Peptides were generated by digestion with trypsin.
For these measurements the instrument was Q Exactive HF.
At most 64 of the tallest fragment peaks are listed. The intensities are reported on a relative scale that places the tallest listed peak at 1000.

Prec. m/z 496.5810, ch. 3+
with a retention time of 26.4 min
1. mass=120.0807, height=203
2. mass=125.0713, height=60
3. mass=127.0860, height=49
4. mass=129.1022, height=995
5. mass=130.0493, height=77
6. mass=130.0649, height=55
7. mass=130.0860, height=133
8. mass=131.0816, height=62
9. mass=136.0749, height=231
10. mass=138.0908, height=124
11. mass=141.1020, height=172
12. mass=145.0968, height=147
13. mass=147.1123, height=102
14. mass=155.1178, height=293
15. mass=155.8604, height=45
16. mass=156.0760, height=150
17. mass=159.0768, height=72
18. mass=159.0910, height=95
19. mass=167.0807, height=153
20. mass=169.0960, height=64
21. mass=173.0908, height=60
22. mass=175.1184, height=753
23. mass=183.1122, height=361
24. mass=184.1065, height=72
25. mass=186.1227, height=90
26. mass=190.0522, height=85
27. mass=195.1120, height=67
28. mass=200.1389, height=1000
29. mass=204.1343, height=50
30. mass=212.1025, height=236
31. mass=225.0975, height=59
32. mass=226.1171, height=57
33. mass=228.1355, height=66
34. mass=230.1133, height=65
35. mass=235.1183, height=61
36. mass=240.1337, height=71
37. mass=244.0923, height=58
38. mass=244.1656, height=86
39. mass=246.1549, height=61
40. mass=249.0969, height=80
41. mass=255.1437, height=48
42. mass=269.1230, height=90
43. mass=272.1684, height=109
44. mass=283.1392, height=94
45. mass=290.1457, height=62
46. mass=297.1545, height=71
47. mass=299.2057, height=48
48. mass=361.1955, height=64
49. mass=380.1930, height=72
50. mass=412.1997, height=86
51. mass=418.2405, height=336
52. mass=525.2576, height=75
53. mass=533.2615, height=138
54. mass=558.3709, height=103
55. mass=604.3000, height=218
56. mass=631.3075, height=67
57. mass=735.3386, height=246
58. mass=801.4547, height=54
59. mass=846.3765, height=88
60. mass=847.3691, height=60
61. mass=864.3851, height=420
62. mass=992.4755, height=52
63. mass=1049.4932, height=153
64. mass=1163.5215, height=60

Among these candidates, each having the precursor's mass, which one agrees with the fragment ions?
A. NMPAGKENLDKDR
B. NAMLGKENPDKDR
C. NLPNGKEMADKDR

Select C (NLPNGKEMADKDR). Looking at matched b and y ions, we get 4 for A, 4 for B and 11 for C.

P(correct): 99%
Ions assigned: {"200.14": "a2+", "175.12": "y1+", "864.39": "y7+", "418.24": "y3+", "735.34": "y6+", "604.30": "y5+", "1049.49": "y9+", "533.26": "y4+", "269.12": "internal PNG", "846.38": "y7-H2O+", "525.26": "y9++", "228.14": "b2+", "290.15": "y2+", "847.37": "y7-NH3+", "992.48": "y8+"}